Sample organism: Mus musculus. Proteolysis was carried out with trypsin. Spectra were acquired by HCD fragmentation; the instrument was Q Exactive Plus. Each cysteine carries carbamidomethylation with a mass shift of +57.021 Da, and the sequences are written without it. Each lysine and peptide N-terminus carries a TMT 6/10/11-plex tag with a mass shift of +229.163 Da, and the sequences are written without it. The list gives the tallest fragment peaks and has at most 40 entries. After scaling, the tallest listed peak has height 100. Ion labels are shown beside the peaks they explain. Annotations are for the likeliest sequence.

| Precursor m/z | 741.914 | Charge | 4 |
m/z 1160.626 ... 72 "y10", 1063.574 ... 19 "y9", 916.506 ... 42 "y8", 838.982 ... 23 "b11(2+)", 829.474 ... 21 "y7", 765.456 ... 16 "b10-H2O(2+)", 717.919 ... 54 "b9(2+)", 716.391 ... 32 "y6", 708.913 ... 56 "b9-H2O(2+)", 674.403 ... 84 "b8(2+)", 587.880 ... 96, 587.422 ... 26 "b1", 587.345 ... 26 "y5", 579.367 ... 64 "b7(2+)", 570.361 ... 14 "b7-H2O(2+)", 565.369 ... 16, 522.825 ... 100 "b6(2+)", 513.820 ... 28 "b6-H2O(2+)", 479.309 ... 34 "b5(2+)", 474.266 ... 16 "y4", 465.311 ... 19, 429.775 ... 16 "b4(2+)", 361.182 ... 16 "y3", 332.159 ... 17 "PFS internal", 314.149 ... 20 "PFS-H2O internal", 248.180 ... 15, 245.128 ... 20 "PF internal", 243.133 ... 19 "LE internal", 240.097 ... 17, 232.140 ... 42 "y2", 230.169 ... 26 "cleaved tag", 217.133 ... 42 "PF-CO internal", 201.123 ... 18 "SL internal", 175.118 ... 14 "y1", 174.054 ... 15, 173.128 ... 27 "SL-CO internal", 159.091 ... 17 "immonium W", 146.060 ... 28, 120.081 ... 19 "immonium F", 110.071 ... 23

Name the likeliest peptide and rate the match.
KPSSVSLW(kyn)SLEQPFSIELIEGR (confidence 90%)

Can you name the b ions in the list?
b1, b4, b5, b6, b7, b8, b9 and b11.

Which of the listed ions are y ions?
y1, y2, y3, y4, y5, y6, y7, y8, y9 and y10.

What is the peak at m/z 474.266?
The ion y4 accounts for m/z 474.266: the last 4 residues (IEGR), charge 1+.